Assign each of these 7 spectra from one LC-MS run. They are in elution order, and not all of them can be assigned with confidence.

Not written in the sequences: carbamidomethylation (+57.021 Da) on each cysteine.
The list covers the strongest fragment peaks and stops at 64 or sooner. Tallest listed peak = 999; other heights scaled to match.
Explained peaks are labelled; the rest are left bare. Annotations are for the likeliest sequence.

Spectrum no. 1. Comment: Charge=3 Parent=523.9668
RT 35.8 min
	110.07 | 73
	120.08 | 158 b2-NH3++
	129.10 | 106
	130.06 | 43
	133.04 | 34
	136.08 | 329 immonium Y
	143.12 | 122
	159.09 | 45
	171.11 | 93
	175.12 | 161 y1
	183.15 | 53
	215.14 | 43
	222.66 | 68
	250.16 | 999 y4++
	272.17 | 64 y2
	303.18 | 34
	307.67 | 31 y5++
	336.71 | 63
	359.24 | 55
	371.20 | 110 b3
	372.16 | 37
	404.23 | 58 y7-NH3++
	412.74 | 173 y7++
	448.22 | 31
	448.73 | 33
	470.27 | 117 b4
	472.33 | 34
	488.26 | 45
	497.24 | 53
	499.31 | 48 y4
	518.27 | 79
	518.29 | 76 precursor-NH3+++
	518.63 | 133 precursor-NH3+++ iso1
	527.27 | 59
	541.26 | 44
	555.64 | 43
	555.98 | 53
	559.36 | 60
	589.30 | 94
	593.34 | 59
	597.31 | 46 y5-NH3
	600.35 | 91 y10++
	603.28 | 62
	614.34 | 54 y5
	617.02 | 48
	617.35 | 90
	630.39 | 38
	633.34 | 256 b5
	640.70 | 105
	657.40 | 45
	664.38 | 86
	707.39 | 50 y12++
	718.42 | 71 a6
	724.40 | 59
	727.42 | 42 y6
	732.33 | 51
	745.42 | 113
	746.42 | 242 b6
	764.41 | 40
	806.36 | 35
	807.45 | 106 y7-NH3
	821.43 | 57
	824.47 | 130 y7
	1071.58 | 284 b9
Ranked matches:
- RVDVYLPLDARPR - 99%
Elemental formula: C70H116N22O19; Theoretical neutral mass: 1568.8787 Da; Share of listed intensity explained: 62%; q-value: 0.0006; Organism: Cupriavidus necator

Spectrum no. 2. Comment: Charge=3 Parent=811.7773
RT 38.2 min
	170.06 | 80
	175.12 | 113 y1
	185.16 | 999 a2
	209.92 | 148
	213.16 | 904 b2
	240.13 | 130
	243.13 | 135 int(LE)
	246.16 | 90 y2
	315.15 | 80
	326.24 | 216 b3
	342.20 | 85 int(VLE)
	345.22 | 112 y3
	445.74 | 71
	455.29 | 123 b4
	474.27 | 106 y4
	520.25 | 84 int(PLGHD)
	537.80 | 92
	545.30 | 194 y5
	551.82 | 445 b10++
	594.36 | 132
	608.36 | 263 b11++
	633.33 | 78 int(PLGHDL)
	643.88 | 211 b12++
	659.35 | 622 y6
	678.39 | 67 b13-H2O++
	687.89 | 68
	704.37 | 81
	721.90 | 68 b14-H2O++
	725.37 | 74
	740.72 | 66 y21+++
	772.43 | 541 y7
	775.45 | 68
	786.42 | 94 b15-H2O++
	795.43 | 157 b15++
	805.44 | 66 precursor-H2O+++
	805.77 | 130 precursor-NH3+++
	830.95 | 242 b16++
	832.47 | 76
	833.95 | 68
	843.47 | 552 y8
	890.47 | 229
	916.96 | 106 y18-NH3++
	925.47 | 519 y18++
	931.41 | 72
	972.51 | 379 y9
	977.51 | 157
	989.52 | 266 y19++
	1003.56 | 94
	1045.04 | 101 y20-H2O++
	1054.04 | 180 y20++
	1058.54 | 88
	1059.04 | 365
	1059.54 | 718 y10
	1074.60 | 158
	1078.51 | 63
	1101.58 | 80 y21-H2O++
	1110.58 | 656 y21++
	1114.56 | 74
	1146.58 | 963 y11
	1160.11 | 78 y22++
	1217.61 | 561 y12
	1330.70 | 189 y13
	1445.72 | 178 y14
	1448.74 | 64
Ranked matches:
- IVLEKPLGHDLASSEAINAEVAR at M+1 - 99%
Elemental formula: C106H178N30O35; Theoretical neutral mass: 2431.3071 Da; Share of listed intensity explained: 82%; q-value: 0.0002; Organism: Cupriavidus necator

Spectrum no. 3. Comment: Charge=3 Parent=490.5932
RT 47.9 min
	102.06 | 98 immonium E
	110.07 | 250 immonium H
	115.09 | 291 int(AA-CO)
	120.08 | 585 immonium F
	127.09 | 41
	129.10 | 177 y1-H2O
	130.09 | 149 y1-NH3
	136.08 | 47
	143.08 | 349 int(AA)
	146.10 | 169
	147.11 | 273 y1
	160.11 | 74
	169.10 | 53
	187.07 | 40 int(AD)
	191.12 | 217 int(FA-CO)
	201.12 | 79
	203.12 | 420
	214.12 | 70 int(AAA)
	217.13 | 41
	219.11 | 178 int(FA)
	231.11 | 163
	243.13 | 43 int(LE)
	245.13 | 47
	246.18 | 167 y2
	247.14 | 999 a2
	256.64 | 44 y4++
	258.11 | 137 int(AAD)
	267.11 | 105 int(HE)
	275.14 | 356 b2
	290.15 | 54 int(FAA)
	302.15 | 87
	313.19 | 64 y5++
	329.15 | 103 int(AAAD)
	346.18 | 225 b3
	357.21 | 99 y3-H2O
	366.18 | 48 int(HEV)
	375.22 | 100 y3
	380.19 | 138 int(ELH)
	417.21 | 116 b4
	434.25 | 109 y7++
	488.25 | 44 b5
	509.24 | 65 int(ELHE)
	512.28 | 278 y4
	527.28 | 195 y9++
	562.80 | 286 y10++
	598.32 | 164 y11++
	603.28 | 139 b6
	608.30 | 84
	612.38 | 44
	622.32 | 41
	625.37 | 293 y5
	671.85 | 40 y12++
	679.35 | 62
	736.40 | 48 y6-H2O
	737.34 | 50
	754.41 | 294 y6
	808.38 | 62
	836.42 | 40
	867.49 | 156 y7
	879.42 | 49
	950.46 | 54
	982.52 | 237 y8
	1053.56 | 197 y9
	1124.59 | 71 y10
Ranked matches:
- (+26)-TFAAADLELHEVK - 75%
- something unlisted - 25%

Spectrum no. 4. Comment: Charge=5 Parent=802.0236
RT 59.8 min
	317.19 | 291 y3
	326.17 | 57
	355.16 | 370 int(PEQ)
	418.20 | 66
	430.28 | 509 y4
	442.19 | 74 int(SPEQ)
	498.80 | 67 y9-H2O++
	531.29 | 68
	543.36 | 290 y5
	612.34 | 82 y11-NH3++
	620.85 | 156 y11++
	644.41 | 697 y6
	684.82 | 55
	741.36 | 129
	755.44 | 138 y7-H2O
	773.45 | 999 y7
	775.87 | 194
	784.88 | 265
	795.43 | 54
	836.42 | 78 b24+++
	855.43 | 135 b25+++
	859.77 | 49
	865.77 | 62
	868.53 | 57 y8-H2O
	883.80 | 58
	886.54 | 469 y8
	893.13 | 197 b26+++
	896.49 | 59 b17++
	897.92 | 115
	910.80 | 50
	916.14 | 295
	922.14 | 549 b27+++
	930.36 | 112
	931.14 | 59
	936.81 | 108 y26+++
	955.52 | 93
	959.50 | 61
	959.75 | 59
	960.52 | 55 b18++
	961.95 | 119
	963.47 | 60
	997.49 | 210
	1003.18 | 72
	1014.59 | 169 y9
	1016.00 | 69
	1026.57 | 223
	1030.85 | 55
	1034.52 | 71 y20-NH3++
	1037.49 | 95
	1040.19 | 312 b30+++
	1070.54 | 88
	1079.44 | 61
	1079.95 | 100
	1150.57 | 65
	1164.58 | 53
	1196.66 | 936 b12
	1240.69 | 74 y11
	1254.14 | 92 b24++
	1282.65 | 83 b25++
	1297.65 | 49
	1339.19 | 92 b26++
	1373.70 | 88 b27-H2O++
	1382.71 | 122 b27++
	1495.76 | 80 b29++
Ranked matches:
- GLAGTLGLLERDPHTFLQGGRSDDGISPEQIETLIAAR at M+2 - 90%
Elemental formula: C173H283N51O58; Theoretical neutral mass: 4003.0763 Da; Share of listed intensity explained: 70%; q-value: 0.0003; Organism: Cupriavidus necator

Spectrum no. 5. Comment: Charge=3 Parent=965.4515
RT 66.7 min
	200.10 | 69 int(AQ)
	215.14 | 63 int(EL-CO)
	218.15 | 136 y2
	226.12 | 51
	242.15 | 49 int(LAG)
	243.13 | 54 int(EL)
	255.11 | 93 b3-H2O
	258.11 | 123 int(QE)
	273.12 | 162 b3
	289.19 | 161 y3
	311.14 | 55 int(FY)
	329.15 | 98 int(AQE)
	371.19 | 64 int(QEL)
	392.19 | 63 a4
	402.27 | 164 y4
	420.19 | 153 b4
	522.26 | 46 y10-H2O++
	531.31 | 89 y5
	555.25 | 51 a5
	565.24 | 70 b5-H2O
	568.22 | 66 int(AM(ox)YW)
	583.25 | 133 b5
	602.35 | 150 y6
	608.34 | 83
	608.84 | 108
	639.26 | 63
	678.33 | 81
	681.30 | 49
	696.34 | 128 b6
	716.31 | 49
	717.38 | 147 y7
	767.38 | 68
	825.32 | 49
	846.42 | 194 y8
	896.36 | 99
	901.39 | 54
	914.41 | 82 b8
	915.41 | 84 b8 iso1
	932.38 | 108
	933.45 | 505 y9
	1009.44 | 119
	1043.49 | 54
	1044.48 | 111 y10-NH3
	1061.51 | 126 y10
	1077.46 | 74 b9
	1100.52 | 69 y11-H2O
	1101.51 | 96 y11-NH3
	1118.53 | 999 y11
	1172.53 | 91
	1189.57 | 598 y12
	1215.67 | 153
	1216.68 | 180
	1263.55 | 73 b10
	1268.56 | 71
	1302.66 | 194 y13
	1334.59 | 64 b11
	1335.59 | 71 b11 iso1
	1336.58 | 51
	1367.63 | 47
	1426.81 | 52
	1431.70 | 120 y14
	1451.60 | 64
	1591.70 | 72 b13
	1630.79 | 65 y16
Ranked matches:
- GSQFYLAM(ox)YWAQELAGQSEDAELAAK at M+1 - 99%
Elemental formula: C129H189N31O43S; Theoretical neutral mass: 2892.3276 Da; Share of listed intensity explained: 77%; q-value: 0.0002; Organism: Cupriavidus necator

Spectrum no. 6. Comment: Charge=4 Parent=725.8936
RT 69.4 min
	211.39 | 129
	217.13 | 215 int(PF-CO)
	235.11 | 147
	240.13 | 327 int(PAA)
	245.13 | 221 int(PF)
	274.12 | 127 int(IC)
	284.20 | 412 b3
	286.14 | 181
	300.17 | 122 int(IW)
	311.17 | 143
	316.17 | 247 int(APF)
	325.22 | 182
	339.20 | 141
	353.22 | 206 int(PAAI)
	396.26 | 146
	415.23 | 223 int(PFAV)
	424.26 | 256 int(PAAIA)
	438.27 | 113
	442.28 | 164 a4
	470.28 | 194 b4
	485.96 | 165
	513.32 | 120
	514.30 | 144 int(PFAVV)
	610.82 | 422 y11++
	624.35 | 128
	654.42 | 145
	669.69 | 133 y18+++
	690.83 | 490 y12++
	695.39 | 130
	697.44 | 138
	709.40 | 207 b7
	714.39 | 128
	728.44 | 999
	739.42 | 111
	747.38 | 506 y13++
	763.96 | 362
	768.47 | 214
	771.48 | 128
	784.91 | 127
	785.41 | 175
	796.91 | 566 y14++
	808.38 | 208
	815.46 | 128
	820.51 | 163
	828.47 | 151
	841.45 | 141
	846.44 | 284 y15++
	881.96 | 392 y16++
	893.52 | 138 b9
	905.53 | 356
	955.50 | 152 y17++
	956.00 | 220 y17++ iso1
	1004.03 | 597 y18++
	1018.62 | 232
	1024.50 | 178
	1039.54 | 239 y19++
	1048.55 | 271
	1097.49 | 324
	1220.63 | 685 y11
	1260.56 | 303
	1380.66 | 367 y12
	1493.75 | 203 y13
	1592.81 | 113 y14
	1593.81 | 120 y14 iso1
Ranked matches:
- GIIWPAAIAPFAVVICPVGYDRSEAVK at M+1 - 99%
Elemental formula: C136H211N33O35S; Theoretical neutral mass: 2898.5466 Da; Share of listed intensity explained: 56%; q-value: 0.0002; Organism: Cupriavidus necator

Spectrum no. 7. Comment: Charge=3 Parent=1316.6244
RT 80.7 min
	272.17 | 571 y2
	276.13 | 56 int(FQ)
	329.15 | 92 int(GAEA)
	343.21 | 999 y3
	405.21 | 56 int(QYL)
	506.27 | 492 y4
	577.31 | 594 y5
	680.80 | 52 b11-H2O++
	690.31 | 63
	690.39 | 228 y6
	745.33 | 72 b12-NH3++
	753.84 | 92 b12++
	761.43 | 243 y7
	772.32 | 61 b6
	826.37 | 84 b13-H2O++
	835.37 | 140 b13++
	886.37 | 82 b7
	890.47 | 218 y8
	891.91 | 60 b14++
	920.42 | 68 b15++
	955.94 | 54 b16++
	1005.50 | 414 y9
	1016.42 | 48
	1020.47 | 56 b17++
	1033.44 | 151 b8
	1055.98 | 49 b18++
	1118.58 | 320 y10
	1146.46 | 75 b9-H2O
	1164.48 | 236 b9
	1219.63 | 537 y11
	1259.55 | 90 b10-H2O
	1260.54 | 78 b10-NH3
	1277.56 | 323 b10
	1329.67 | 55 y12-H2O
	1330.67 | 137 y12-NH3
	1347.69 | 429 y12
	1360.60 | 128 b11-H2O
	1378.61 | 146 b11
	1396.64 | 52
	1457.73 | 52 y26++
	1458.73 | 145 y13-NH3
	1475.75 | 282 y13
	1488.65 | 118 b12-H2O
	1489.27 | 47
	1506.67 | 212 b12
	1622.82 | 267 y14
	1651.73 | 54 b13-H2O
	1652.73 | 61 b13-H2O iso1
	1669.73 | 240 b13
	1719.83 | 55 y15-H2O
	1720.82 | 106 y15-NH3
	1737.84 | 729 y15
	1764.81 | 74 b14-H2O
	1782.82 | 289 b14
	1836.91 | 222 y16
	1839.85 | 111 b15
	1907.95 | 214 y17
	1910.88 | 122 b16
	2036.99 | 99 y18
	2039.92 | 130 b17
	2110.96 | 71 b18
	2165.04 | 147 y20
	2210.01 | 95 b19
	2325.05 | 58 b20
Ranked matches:
- ENLDYHNFMLTQYLGAEAVDFQQTLDEALAYAPR at M+1 - 99%
Elemental formula: C177H260N44O57S; Theoretical neutral mass: 3945.8520 Da; Share of listed intensity explained: 98%; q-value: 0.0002; Organism: Cupriavidus necator

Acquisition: Source species: Cupriavidus necator H16. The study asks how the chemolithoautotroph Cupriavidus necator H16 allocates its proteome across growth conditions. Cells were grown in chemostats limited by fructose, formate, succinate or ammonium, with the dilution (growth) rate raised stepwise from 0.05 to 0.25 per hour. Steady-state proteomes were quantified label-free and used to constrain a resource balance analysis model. Sample conditions: strain: H16 (DSM 428); genome: GCA_000009285.2; material: whole cells; setting: chemostat steady state; medium: minimal medium, ammonium limitation (fructose carbon source); dilution rate: 0.20 per hour. Proteolysis was carried out with trypsin. Instrument = Q Exactive HF; fragmentation = HCD.